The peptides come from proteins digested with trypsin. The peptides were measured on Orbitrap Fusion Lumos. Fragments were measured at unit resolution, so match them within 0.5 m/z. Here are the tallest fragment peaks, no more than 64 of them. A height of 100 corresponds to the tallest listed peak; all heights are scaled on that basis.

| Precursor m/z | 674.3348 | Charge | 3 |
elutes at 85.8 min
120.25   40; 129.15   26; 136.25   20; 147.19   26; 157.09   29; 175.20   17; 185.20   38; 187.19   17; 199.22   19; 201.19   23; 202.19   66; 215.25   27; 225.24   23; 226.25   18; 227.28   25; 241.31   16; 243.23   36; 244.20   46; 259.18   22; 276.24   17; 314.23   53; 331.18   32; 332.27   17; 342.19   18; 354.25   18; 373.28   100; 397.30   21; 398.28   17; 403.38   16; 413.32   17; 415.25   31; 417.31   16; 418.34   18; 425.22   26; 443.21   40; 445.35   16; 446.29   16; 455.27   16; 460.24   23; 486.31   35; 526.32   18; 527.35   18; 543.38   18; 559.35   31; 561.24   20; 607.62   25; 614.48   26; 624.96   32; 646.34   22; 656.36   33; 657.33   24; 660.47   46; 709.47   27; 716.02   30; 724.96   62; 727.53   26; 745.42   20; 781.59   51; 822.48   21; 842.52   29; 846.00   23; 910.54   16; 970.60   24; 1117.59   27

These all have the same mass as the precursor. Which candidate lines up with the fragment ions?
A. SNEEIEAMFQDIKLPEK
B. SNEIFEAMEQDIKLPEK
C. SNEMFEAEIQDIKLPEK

A; SNEEIEAMFQDIKLPEK.

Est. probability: 99%
Assignments: 120.25 F immonium, 129.15 y1-H2O, 147.19 y1, 187.19 y3++, 202.19 b2, 259.18 y2-NH3, 276.24 y2, 331.18 b3, 373.28 y3, 443.21 b4-NH3, 460.24 b4, 486.31 y4, 526.32 b9++, 559.35 y9++, 607.62 y15+++, 614.48 y5, 624.96 y10++, 660.47 y11++, 709.47 y6-H2O, 724.96 y12++, 727.53 y6, 745.42 a7, 781.59 y13++, 842.52 y7, 846.00 y14++, 910.54 y15++, 970.60 y8, 1117.59 y9